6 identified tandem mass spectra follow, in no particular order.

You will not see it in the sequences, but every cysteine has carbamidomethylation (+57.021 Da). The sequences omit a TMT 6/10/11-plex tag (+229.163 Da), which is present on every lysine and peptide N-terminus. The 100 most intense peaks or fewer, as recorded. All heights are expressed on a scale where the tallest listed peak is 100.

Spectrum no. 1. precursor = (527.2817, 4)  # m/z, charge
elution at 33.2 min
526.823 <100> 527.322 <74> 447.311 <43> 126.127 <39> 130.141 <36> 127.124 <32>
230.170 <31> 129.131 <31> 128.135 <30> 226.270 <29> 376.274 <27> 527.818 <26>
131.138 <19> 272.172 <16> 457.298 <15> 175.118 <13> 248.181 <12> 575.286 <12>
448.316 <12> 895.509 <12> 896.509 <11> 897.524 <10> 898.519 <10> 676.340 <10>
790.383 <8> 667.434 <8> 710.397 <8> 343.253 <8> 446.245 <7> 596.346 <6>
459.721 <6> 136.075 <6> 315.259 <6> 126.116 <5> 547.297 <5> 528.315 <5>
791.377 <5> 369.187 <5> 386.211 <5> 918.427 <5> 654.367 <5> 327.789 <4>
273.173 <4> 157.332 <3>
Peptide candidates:
#1 SEETNQQEVANSLAK	0.99
Elemental formula: C82[13C]8H150N22[15N]2O33
Mass error: -1.4 ppm
From protein: DnaJ homolog subfamily C member 13 (DNAJC13, O75165)
Ion assignments:
tag reporter 126.12
tag reporter 126.13
tag reporter 127.12
tag reporter 128.14
tag reporter 129.13
tag reporter 130.14
tag reporter 131.14
tag ion 230.17
y1 376.27
b2 446.25
y2 447.31
y2 13C 448.32
a3 547.30
b3 575.29
b4 676.34
b5 790.38
b6 918.43

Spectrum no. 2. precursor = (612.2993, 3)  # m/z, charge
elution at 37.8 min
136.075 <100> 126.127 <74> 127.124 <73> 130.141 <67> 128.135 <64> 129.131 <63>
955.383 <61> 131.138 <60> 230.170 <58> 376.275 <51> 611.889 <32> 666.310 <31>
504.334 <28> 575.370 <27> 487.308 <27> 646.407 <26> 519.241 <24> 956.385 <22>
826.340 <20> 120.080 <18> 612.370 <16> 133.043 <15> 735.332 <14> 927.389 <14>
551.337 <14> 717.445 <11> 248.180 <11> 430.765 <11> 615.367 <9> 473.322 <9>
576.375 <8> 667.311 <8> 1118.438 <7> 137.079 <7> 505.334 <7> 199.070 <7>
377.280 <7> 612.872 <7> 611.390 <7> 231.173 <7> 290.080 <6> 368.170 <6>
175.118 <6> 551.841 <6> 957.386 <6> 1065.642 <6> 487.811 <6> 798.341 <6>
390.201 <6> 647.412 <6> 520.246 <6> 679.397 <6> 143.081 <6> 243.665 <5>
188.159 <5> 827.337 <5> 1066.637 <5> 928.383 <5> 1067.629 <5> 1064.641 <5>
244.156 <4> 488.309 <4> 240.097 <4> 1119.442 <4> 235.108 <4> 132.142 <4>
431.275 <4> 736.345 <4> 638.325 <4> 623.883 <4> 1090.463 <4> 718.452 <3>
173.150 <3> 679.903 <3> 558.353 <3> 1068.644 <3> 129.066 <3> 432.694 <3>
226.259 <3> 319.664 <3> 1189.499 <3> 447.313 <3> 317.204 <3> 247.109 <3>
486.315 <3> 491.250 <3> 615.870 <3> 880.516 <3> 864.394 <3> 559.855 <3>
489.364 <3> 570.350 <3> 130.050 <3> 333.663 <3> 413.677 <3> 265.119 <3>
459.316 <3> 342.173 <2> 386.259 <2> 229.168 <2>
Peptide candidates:
#1 CEFCEYAAAQK	0.99
Elemental formula: C74[13C]8H125N17[15N]2O24S2
Mass error: -1.9 ppm
From protein: Zinc finger protein 217 (ZNF217, O75362)
Ion assignments:
imm F 120.08
tag reporter 126.13
tag reporter 127.12
tag reporter 128.14
tag reporter 129.13
tag reporter 130.14
tag reporter 131.14
tag reporter 13C 132.14
imm C(cam) 133.04
imm Y 136.08
imm Y 13C 137.08
internal AA 143.08
tag ion 230.17
tag ion 13C 231.17
internal YA 235.11
y2-NH3 2+ 244.16
internal CE 290.08
y1 376.28
y1 13C 377.28
b1 390.20
y2-NH3 487.31
y2-NH3 13C 488.31
a2 491.25
y2 504.33
y2 13C 505.33
b2 519.24
b2 13C 520.25
y3 575.37
y3 13C 576.38
y4 646.41
y4 13C 647.41
b3 666.31
b3 13C 667.31
y5 717.45
y5 13C 718.45
a4 798.34
b4 826.34
b4 13C 827.34
a5 927.39
b5 955.38
b5 13C 956.39
b5 13C2 957.39
b6 1118.44
b6 13C 1119.44

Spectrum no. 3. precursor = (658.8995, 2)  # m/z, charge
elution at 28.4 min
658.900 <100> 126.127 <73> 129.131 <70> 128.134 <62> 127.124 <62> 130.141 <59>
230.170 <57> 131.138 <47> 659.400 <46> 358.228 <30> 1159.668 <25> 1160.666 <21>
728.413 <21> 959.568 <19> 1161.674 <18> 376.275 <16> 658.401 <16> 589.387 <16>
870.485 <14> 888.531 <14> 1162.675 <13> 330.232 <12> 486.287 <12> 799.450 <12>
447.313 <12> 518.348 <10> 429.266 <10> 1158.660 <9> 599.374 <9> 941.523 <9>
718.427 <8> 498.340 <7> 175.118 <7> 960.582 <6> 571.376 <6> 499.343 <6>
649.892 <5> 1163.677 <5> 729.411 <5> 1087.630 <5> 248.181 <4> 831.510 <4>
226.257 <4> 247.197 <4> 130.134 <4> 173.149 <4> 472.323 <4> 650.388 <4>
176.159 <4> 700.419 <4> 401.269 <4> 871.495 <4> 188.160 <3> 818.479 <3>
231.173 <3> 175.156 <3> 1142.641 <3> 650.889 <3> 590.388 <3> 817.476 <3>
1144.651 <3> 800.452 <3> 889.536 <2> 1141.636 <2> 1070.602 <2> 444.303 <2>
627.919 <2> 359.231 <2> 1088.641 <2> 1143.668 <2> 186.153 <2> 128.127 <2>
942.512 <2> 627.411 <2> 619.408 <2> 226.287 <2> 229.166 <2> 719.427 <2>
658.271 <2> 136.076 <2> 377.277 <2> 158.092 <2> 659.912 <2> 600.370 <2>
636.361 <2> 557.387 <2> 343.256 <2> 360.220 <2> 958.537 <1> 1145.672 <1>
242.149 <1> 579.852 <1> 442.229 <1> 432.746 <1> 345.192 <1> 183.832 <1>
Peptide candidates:
#1 QAGLEAAAK	0.99
Elemental formula: C52[13C]8H103N13[15N]2O17
Mass error: -1.6 ppm
From protein: E3 ubiquitin/ISG15 ligase TRIM25 (TRIM25, Q14258)
Ion assignments:
tag reporter 126.13
tag reporter 127.12
tag reporter 128.13
tag reporter 128.13
tag reporter 129.13
tag reporter 130.13
tag reporter 130.14
tag reporter 131.14
tag ion 230.17
tag ion 13C 231.17
internal AGL 242.15
a1 330.23
b1 358.23
b1 13C 359.23
y1 376.28
y1 13C 377.28
a2 401.27
b2 429.27
y2 447.31
b3 486.29
y3 518.35
y4-H2O 571.38
y4 589.39
y4 13C 590.39
b4 599.37
p-H2O 2+ 649.89
p-H2O 2+ 13C 650.39
p-H2O 2+ 13C2 650.89
p 2+ 658.90
p 2+ 13C 659.40
y5-H2O 700.42
y5 718.43
y5 13C 719.43
b5 728.41
b5 13C 729.41
b6 799.45
b6 13C 800.45
y6 831.51
b7 870.49
b7 13C 871.50
y7 888.53
y7 13C 889.54
b8 941.52
y8 959.57

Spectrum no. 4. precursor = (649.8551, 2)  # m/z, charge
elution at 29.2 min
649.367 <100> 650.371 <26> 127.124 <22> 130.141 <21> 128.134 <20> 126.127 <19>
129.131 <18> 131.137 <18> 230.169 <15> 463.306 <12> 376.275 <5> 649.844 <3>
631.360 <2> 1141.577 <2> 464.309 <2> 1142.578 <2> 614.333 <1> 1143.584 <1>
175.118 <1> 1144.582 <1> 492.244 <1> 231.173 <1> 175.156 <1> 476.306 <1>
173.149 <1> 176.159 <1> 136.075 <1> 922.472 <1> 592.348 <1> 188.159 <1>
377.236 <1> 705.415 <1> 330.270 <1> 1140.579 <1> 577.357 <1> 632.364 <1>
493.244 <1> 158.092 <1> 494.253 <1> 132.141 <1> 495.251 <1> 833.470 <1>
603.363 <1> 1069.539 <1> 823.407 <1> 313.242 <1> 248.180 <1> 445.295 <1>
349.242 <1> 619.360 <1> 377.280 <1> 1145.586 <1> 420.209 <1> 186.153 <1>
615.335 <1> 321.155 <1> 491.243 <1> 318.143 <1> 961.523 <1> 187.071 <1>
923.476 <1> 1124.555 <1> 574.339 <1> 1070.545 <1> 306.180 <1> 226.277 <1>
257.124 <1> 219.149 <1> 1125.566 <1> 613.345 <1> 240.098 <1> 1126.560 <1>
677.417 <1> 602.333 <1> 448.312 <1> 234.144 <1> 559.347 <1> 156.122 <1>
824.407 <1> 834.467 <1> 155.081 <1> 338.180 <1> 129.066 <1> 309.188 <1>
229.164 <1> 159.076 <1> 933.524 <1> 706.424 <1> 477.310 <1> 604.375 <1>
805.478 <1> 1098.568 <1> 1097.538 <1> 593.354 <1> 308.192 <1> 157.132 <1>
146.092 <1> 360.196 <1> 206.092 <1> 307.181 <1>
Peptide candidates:
#1 FVTQQQYR	0.90
Elemental formula: C56[13C]4H92N15[15N]O16
Mass error: -1.9 ppm
From protein: E3 SUMO-protein ligase ZNF451 (ZNF451, Q9Y4E5)
Ion assignments:
tag reporter 126.13
tag reporter 127.12
tag reporter 128.13
tag reporter 129.13
tag reporter 130.14
tag reporter 131.14
tag reporter 13C 132.14
imm Y 136.08
y1-NH3 158.09
y1 175.12
tag ion 230.17
tag ion 13C 231.17
y2-NH3 321.16
y2 338.18
a1 349.24
b1 377.24
a2 448.31
b2 476.31
b2 13C 477.31
b3-H2O 559.35
b3 577.36
a4 677.42
b4 705.42
b4 13C 706.42
a5 805.48
y6 823.41
y6 13C 824.41
b5 833.47
b5 13C 834.47
y7 922.47
y7 13C 923.48
b6 961.52

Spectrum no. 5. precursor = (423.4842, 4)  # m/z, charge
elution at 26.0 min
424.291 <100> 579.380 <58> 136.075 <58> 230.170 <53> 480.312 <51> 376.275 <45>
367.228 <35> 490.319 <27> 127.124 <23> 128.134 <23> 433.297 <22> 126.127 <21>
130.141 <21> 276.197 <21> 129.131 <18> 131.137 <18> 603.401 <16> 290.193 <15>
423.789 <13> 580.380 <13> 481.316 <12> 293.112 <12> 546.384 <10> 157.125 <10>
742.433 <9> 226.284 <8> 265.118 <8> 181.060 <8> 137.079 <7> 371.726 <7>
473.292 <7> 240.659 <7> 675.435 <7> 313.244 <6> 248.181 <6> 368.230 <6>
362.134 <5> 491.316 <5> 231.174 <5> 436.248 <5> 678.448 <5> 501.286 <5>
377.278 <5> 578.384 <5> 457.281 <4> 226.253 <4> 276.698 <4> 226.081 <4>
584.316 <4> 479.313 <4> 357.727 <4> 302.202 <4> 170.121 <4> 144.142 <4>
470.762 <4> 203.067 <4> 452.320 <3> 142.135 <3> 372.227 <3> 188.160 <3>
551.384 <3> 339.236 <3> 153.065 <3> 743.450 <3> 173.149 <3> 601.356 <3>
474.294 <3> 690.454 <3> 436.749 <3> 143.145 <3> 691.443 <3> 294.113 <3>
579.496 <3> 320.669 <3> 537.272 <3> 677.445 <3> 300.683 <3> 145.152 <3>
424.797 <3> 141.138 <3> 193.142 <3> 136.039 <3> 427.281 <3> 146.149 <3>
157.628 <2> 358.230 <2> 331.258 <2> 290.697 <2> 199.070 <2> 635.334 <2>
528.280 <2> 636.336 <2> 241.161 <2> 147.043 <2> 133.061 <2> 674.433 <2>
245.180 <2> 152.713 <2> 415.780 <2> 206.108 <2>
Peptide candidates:
#1 HLVYESDQNK	0.99
Elemental formula: C69[13C]8H121N17[15N]2O23
Mass error: -0.9 ppm
From protein: Calumenin (CALU, O43852)
Ion assignments:
tag reporter 126.13
tag reporter 127.12
tag reporter 128.13
tag reporter 129.13
tag reporter 130.14
tag reporter 131.14
imm Y 136.08
imm Y 13C 137.08
internal SD 203.07
tag ion 230.17
tag ion 13C 231.17
b2 2+ 240.66
b2 2+ 13C 241.16
internal YE-CO 265.12
b3 2+ 290.19
b3 2+ 13C 290.70
internal YE 293.11
internal YE 13C 294.11
a1 339.24
b1 367.23
b1 13C 368.23
b4 2+ 371.73
b4 2+ 13C 372.23
y1 376.28
y1 13C 377.28
b5 2+ 436.25
b5 2+ 13C 436.75
a2 452.32
y2-NH3 473.29
y2-NH3 13C 474.29
b2 480.31
b2 13C 481.32
y2 490.32
b7 2+ 537.27
a3 551.38
b3 579.38
b3 13C 580.38

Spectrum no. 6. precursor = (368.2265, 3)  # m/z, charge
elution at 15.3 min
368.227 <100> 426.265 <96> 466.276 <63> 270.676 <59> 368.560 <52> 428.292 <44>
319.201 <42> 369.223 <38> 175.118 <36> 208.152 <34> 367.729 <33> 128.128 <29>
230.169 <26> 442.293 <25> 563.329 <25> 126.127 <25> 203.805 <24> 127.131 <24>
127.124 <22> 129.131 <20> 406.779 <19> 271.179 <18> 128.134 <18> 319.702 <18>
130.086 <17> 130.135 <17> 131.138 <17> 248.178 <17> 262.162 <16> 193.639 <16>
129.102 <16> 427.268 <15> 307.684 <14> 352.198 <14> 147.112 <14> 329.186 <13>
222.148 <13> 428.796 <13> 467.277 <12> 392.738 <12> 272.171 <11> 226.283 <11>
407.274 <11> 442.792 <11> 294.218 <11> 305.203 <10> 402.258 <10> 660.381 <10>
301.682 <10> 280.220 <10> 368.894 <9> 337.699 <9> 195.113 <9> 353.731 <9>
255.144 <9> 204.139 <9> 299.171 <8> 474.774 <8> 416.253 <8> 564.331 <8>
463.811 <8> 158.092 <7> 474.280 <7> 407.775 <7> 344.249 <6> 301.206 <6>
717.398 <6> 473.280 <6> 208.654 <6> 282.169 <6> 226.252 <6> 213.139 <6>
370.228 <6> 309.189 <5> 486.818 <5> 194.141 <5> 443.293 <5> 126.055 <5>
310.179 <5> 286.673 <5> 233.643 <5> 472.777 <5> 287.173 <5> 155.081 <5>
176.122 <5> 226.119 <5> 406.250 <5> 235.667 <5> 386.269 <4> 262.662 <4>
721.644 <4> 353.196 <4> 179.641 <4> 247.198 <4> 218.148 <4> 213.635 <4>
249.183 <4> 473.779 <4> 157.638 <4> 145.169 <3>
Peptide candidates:
#1 RGPPPPPR	0.99
Elemental formula: C47[13C]4H84N15[15N]O11
Mass error: -3.0 ppm
Ion assignments:
tag reporter 126.13
tag reporter 127.12
tag reporter 127.13
tag reporter 128.13
tag reporter 128.13
tag reporter 129.13
tag reporter 130.14
tag reporter 131.14
internal GP 155.08
y1-NH3 158.09
y1 175.12
y1 13C 176.12
b1 2+ 193.64
b1 2+ 13C 194.14
internal PP 195.11
b2-NH3 2+ 213.64
b2 2+ 222.15
tag ion 230.17
y4 2+ 233.64
y2-NH3 255.14
b3-NH3 2+ 262.16
b3-NH3 2+ 13C 262.66
b3 2+ 270.68
b3 2+ 13C 271.18
y2 272.17
y5 2+ 282.17
b4 2+ 319.20
b4 2+ 13C 319.70
y3-NH3 352.20
p 3+ 368.23
p 3+ 13C 368.56
p 3+ 13C2 368.89
b1 386.27
b6 2+ 416.25
b2-NH3 426.27
b2-NH3 13C 427.27
y4 466.28
y4 13C 467.28
y5 563.33
y5 13C 564.33
y6 660.38
y7 717.40

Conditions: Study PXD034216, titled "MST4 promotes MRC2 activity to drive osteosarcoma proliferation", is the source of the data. The sample material stems from Homo sapiens. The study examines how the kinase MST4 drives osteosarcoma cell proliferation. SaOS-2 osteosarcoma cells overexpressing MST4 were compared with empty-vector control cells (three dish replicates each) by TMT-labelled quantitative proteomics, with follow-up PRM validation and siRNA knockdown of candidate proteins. Sample details: strain: SaOS-2; material: osteosarcoma cells; tmt mix: MST4 overexpression and empty vector control, three replicates each. Peptides were produced with trypsin as the protease. How were the spectra acquired? On Orbitrap Fusion, using HCD.